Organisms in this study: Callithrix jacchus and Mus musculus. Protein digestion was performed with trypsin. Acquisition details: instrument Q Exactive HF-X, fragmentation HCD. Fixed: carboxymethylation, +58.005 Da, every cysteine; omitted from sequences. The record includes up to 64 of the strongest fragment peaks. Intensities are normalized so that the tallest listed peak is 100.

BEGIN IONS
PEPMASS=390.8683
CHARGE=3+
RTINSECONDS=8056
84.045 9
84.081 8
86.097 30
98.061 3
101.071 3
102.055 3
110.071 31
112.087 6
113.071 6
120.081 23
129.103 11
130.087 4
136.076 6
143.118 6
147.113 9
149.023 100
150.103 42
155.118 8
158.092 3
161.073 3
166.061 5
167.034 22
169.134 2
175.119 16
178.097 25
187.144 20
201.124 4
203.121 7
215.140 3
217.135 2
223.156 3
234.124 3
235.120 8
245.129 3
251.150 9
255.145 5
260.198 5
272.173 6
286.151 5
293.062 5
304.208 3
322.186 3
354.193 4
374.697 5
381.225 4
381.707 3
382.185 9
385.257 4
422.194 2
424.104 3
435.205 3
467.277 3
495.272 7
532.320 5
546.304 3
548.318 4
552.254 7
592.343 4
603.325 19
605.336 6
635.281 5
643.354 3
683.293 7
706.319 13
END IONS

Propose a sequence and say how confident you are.
TLLHAAEVCR, probability 0.99

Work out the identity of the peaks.
84.045 E-H2O immonium | 86.097 L/I immonium | 102.055 E immonium | 110.071 H immonium | 112.087 R-NH3 immonium | 158.092 y1-NH3 | 175.119 y1 | 187.144 a2 | 215.140 b2 | 322.186 int. LHA | 422.194 y7²⁺ | 435.205 y3 | 635.281 y5 | 706.319 y6

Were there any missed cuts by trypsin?
It has none.